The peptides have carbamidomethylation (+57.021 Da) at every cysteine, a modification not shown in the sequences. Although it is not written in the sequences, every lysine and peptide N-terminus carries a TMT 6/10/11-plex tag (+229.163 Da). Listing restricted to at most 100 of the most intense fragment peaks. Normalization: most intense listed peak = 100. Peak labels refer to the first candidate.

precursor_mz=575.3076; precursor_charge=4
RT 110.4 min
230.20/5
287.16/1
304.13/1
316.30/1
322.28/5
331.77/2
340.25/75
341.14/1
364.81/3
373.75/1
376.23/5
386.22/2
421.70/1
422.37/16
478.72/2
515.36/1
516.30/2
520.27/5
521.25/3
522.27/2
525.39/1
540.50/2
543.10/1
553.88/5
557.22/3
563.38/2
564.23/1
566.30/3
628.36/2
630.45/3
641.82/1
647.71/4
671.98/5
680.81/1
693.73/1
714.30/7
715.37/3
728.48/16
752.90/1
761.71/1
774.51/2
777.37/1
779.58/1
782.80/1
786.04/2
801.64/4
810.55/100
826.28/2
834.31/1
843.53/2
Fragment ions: 810.55: b13^2, 340.25: y3^2, 422.37: b5^2, 728.48: b4 or y11^2, 376.23: y1, 630.45: b9^2, 364.81: b4^2, 786.04: y12^2
What it could be: {"NLRDDISSETSGDFRK": "99%"}
Mods: only the fixed ones | Precursor mass error: -0.2 ppm | Bond coverage: 5 of 15 | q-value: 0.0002 | From protein: Annexin A3 (Anxa3, P14669) | Residues: 140-155 | Organism: Rattus norvegicus | Neutral mass: 2297.201 Da

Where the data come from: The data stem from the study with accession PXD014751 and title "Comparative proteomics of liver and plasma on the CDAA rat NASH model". Organism of origin: Rattus norvegicus. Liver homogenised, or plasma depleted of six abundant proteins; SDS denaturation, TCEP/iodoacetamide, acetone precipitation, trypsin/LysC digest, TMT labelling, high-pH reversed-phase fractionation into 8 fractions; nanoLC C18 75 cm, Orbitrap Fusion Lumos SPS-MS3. Recorded for this sample: strain: Han Wistar (RjHan:WI); time: 12 weeks on diet; diet: CDAA and CSAA animals mixed in one TMT plex. Proteolysis: trypsin. Spectra were recorded on Orbitrap Fusion Lumos using CID fragmentation. Fragment masses are of low resolution, good to about 0.5 m/z.